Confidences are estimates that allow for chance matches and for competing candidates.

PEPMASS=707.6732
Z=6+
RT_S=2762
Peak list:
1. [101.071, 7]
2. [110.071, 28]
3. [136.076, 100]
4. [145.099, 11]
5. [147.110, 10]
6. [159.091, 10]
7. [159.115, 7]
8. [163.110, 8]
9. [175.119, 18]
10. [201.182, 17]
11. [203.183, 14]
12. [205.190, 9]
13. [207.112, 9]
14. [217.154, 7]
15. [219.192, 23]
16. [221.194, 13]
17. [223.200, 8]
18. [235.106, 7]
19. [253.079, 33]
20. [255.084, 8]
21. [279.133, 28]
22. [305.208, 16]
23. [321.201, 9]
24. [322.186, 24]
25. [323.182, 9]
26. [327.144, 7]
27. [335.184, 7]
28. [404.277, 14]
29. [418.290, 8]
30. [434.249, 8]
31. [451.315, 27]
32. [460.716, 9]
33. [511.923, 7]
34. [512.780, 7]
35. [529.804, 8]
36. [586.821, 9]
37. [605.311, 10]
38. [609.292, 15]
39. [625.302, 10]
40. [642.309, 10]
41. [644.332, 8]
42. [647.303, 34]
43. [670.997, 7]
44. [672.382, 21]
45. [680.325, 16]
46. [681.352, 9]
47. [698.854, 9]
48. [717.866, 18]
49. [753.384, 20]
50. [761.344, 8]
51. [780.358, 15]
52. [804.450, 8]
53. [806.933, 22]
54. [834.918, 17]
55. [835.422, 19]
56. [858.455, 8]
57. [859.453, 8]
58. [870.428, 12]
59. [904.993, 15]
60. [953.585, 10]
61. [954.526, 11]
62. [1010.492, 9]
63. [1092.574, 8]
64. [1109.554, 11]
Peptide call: (itraq8)-NDRDDYVTIHYENVQDGYAYAFDK(itraq8)DTYWR (confident)
Mass error: -1.6 ppm; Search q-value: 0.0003; Taxon: Penaeus vannamei; Observed mass: 4239.996 Da
Matched peaks: y1+ = 175.12, y4+ = 625.30, y6++ = 586.82, y7++ = 644.33, y8++ = 717.87, y9++ = 753.38, y10++ = 834.92, y11++ = 870.43, b5++ = 460.72, b8++ = 642.31, b9++ = 698.85, b10+++ = 511.92, b12+++ = 609.29, b13+++ = 647.30, b14+++ = 680.33, b16+++ = 761.34, b17+++ = 780.36, b3-H2O+ = 672.38, YA-CO internal = 207.11, YA internal = 235.11, imm. Q = 101.07, imm. H = 110.07, imm. Y = 136.08, imm. W = 159.09, tag ion = 305.21, y10++ 13C = 835.42

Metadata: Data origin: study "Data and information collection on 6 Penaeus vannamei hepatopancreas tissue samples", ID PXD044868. The biological source of the sample is Penaeus vannamei. Experimental condition: material: hepatopancreas; treatment: white spot syndrome virus infection; time: 12 h post infection. Digestion protease: trypsin. Instrument | Q Exactive HF.